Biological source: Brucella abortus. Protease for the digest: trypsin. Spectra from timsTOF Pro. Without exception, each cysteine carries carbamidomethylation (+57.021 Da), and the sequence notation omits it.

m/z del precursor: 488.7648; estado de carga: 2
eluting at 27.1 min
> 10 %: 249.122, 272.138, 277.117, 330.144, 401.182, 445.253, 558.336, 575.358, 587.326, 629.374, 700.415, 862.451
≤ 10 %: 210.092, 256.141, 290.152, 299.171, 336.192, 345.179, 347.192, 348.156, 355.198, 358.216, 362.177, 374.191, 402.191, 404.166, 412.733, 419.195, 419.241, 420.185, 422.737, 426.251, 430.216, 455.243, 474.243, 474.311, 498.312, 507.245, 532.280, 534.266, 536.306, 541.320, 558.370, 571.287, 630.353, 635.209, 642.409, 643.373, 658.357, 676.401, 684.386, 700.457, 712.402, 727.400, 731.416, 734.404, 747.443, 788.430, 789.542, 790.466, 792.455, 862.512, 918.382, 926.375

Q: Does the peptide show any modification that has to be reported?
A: No, none.

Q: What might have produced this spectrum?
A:
1. EFAALGVNR [near certain, 99%]

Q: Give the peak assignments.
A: 445.253: y4, 558.336: y5, 629.374: y6, 700.415: y7, 277.117: b2, 348.156: b3, 419.195: b4, 532.280: b5, 272.138: y2-NH3, 330.144: b3-H2O, 401.182: b4-H2O, 571.287: b6-H2O, 249.122: a2, 290.152: int FAA

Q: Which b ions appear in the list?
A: b2, b3, b4 and b5.

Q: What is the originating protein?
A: Methylenetetrahydrofolate reductase (metF, Q57C59), residues 98 to 106.

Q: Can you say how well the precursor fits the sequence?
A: Theoretical m/z = 488.7642, thus error = +1.3 ppm.